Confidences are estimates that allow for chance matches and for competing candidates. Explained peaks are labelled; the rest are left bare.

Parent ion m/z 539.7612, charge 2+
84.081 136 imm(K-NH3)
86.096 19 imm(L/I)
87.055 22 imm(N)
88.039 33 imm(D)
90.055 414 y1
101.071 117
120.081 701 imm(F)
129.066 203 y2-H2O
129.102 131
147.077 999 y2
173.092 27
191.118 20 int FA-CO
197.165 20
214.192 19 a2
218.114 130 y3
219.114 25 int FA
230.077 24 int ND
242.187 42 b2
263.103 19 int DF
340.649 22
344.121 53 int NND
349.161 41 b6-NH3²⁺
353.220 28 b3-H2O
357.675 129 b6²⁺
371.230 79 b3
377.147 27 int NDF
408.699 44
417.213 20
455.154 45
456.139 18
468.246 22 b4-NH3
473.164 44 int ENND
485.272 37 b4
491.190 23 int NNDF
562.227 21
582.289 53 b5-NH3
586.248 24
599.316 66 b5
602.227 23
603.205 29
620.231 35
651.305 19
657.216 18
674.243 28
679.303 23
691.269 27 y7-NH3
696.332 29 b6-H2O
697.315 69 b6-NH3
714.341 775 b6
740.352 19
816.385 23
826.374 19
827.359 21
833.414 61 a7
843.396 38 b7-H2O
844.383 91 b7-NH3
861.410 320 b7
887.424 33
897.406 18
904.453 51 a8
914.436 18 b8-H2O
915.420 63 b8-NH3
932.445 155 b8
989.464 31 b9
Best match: KLENNDFAGA (firm, 99%)
Formula: C46H71N13O17; Share of listed intensity explained: 87%; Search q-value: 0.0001; Neutral mass: 1077.508 Da; Peptide ends: one end was not made by the enzyme

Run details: Organism of origin: Arabidopsis thaliana. Sample details: genotype: DCS1 overexpression (YFP tag); treatment: immunoprecipitation bait DCS1 (YFP tag). Proteolytic enzyme: trypsin. MS/MS on Orbitrap Fusion, fragmentation by HCD.